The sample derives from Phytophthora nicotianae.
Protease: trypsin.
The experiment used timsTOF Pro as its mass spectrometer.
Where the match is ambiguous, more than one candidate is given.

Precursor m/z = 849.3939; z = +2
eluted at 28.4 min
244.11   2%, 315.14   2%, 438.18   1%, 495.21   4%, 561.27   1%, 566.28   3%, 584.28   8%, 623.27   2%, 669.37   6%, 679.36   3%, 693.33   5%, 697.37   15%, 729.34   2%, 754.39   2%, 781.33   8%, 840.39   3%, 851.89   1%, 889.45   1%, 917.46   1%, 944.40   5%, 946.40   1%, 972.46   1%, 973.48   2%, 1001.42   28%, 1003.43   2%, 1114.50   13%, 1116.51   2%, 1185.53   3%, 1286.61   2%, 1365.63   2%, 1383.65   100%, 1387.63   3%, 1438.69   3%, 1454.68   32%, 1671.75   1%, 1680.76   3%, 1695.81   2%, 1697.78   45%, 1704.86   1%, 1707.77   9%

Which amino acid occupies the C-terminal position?
That is lysine (K).

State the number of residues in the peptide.
16 residues in total.

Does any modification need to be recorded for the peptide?
Yes. The peptide carries the following: carbamidomethylation on C15.

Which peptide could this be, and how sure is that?
- GWAPTAIGYSAQGMC[+57.0215]K 99%

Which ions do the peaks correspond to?
244.11 b2+; 315.14 b3+; 438.18 y3+; 495.21 y4+; 566.28 b6-H2O+; 584.28 b6+; 623.27 y5+; 669.37 a7+; 679.36 b7-H2O+; 697.37 b7+; 754.39 b8+; 781.33 y7+; 840.39 precursor-H2O++; 917.46 b9+; 944.40 y8+; 1001.42 y9+; 1114.50 y10+; 1185.53 y11+; 1286.61 y12+; 1365.63 y13-H2O+; 1383.65 y13+; 1454.68 y14+; 1697.78 precursor+

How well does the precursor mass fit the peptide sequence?
We calculate m/z 849.3924, so the error is +1.8 ppm.

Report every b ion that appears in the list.
b2, b3, b6, b7, b8 and b9.

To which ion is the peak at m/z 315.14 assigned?
m/z 315.14 corresponds to b3+, i.e. the first 3 residues (GWA), charge 1+.